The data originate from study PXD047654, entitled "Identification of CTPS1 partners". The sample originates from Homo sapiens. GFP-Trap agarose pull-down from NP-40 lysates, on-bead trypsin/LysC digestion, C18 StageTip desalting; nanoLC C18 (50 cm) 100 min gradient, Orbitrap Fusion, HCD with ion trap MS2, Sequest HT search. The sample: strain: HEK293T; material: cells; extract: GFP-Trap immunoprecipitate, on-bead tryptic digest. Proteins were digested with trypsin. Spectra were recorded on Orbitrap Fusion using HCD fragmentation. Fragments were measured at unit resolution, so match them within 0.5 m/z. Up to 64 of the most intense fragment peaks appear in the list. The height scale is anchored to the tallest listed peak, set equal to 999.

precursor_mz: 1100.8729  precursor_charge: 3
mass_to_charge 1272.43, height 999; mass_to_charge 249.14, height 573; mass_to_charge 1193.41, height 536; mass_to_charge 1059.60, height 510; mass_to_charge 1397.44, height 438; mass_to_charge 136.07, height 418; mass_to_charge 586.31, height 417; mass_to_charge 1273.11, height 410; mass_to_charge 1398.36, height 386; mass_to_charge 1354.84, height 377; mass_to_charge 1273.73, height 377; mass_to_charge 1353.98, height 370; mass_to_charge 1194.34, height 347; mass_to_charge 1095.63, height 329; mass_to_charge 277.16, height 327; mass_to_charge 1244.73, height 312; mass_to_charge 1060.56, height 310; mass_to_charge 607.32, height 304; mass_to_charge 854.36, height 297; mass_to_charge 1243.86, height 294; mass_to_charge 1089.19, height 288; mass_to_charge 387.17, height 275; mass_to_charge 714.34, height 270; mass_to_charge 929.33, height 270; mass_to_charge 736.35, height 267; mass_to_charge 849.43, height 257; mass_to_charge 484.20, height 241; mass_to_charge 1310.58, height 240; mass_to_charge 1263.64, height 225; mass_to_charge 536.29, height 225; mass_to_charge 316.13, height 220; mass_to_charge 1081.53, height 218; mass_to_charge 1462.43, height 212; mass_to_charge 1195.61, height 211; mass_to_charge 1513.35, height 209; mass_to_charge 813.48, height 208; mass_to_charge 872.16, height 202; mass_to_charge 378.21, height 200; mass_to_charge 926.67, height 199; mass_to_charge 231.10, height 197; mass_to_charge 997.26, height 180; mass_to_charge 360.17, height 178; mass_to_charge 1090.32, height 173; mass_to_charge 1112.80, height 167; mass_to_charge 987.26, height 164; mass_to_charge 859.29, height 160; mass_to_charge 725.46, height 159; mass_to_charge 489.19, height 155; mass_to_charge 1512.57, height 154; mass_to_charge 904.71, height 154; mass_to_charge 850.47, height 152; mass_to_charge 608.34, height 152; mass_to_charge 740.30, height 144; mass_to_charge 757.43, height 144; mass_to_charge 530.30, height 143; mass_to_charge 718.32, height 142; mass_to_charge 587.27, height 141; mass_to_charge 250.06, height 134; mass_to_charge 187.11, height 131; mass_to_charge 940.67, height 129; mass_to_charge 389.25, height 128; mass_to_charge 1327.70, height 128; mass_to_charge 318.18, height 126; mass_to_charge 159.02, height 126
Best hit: YLTESYGTGQDIDDRIVEANPLLEAFGNAK isolated at M+1
Reliability: likely
Other contenders: YLTESYGTGQDIDDRIVEAN[Deamidated]PLLEAFGNAK, long shot; YLTESYGTGQ[Deamidated]DIDDRIVEANPLLEAFGNAK, long shot
Protein match: Unconventional myosin-VI (MYO6, Q9UM54)
Fragment assignments (first sequence): 1272.43 -> y(24)^2+; 249.14 -> a(2); 1193.41 -> y(22)^2+; 1059.60 -> y(10); 1397.44 -> y(26)^2+; 136.07 -> Y immonium; 1273.73 -> b(23)-H2O^2+; 1353.98 -> y(25)^2+; 277.16 -> b(2); 1244.73 -> y(12); 1060.56 -> y(10) 13C; 607.32 -> y(6); 1243.86 -> y(23)^2+; 929.33 -> y(17)^2+; 736.35 -> y(7); 849.43 -> y(8); 1310.58 -> b(12)-H2O; 536.29 -> y(5); 378.21 -> b(3); 360.17 -> b(3)-H2O; 489.19 -> b(4)-H2O; 1512.57 -> y(28)^2+; 850.47 -> y(8) 13C; 608.34 -> y(6) 13C; 757.43 -> b(6); 530.30 -> y(10)^2+; 718.32 -> y(7)-H2O; 389.25 -> y(4)